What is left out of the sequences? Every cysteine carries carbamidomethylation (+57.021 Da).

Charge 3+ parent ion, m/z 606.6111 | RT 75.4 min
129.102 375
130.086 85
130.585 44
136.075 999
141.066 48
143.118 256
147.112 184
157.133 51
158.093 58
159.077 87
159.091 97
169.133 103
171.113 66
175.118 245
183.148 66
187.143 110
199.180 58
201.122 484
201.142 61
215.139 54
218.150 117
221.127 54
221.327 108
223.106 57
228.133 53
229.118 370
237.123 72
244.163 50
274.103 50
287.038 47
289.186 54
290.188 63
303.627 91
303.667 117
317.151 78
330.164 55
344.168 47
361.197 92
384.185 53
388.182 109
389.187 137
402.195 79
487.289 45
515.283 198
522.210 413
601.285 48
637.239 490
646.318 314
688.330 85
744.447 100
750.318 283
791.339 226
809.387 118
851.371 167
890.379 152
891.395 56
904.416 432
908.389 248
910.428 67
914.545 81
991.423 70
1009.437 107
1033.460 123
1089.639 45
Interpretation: no peptide assigned
Observed mass: 1816.811 Da

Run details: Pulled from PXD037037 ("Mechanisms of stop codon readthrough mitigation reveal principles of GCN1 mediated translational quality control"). Organisms in this study: Caenorhabditis elegans and Homo sapiens. The peptides result from digestion with trypsin. MS/MS on Q Exactive HF, fragmentation by HCD.